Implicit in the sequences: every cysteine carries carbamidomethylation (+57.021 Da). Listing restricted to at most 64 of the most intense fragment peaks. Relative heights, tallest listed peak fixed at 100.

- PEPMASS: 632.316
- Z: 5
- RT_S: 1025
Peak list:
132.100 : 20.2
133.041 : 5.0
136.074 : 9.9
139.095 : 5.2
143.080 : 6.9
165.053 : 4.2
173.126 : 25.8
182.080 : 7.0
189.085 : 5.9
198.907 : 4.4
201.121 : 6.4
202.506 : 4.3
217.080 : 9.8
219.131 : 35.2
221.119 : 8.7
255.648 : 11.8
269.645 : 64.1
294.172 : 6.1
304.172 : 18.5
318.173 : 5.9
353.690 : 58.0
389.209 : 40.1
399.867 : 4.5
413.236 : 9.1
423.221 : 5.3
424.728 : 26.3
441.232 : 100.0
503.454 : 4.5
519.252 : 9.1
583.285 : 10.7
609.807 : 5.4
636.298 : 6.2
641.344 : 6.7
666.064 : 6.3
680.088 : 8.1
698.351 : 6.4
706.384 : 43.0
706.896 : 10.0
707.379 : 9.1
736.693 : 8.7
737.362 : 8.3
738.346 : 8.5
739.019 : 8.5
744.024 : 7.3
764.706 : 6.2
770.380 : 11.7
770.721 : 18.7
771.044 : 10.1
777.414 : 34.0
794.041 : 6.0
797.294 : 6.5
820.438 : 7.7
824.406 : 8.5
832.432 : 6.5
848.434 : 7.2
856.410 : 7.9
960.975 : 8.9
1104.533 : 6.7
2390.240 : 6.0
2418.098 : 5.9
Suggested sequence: RHFPPAAATDTAADAHDPARPGAKVSESLSL picked at isotope +1
Conf.: 0.90
Chemical formula: C136H214N42O45; Monoisotopic mass: 3155.5748 Da; Intensity explained: 70%; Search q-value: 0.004; Organism: Bos taurus; Precursor neutral mass: 3156.544 Da (M+1 peak); Order not shown by the fragments: R1-F3, A13-A15, H16-L29
Assignments: 132.100 [y1], 143.080 [internal AA], 189.085 [internal TD-CO], 201.121 [y2-H2O], 217.080 [internal TD], 219.131 [y2], 221.119 [b3++], 269.645 [b4++], 318.173 [b5++], 353.690 [b6++], 389.209 [b7++], 413.236 [a3], 423.221 [b3-H2O], 424.728 [b8++], 441.232 [b3], 583.285 [b11++], 609.807 [b12-H2O++], 698.351 [y21+++], 706.384 [b6], 736.693 [y22+++], 738.346 [b15-H2O++], 770.380 [y23+++], 770.721 [y23+++ iso1], 777.414 [b7], 794.041 [y24+++], 832.432 [y16++], 848.434 [b8], 960.975 [y19++], 1104.533 [y22++]

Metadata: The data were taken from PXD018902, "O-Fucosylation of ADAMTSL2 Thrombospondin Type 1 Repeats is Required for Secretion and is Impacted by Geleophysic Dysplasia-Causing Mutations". This one is from Mus musculus. Sample conditions: strain: HEK293T (expression host); material: purified recombinant ADAMTSL2-Myc-6xHis protein. Proteins were proteolysed with chymotrypsin. MS instrument: Q Exactive | fragmentation: HCD.